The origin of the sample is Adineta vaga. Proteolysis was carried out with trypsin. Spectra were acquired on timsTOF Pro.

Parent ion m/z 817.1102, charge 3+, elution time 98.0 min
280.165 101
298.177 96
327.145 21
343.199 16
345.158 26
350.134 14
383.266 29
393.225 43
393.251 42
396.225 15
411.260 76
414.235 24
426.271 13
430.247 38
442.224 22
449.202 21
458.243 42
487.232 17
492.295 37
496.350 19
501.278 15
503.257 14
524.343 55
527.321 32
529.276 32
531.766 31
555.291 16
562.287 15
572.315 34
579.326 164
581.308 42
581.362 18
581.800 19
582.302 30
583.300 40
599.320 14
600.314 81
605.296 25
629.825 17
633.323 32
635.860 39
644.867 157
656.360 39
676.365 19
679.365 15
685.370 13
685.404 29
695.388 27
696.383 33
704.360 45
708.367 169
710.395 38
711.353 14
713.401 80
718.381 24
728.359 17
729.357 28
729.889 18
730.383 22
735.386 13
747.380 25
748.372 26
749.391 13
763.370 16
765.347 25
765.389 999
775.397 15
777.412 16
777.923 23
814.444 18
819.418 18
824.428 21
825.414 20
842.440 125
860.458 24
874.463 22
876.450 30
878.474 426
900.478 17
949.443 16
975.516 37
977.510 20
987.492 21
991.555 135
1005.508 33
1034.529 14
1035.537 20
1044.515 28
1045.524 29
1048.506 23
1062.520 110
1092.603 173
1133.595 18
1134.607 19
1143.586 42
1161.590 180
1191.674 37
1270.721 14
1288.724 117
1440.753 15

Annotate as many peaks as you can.
393.23 is y3 +FAR, 492.30 is y4 +V, 579.33 is y5 +S, 708.37 is y6 +E, 765.39 is y7 +G, 878.47 is y8 +I, 991.56 is y9 +L, 1092.60 is y10 +T, 1191.67 is y11 +V, 1288.72 is y12 +P, 644.87 is y12²⁺, 345.16 is b3 +WTG, 458.24 is b4 +I, 529.28 is b5 +A, 600.31 is b6 +A, 713.40 is b7 +L, 842.44 is b8 +E, 1005.51 is b9 +Y, 1062.52 is b10 +G, 1161.59 is b11 +V, 747.38 is y7-H2O, 860.46 is y8-H2O, 1270.72 is y12-H2O, 635.86 is y12-H2O²⁺, 327.15 is b3-H2O, 582.30 is b6-H2O, 695.39 is b7-H2O, 824.43 is b8-H2O, 987.49 is b9-H2O, 1044.52 is b10-H2O, 1143.59 is b11-H2O, 1440.75 is b14-H2O, 430.25 is a4, 501.28 is a5, 572.32 is a6, 685.40 is a7, 814.44 is a8, 977.51 is a9, 1034.53 is a10, 1133.60 is a11, 280.17 is int(PVT-H2O), 298.18 is int(PVT), 343.20 is int(TGIA), 350.13 is int(EYG), 411.26 is int(PVTL), 449.20 is int(EYGV), 524.34 is int(PVTLI), 581.36 is int(PVTLIG), 1045.52 is b10-H2O M+1, 1134.61 is a11 M+1

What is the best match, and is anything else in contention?
WTGIAALEYGVPVTLIGESVFAR - firm

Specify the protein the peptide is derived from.
6-phosphogluconate dehydrogenase, decarboxylating (BJG266_LOCUS25371, A0A814UF96, Adineta steineri), residues 269 to 291; it is shared, with other genes numbering 1.

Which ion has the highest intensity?
m/z 765.389 represents y7, namely the last 7 residues (GESVFAR), charge 1+.

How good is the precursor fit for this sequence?
Error in ppm: +1.4 (calculated m/z 817.1090).

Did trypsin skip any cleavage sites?
None present.